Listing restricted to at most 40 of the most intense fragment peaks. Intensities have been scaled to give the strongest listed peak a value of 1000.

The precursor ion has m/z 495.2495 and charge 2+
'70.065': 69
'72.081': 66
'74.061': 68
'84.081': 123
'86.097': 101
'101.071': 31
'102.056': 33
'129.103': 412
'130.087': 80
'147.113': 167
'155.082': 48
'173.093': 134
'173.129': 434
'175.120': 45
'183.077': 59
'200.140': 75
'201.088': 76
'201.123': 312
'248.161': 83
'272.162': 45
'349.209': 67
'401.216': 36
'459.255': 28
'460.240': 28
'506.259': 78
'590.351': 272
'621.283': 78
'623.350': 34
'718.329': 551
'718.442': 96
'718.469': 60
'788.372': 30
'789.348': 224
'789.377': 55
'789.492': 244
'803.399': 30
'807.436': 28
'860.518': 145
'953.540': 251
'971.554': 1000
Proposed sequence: TVAPDGSQSK, more likely than not; alternatively TVAPDSASNK, less likely
What each peak is under the best match:
70.065,imm. P
72.081,imm. V
74.061,a1
84.081,imm. K-NH3
101.071,imm. Q
129.103,y1-H2O
130.087,y1-NH3
147.113,y1
173.129,a2
201.123,b2
272.162,b3
506.259,y5
621.283,y6
718.329,y7
789.377,y8

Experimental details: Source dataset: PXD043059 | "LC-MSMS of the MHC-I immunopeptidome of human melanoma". Sample species: Homo sapiens. Experimental condition: extract: MHC class I immunoprecipitated peptides. The samples were not digested with a protease. Instrument of acquisition: orbitrap.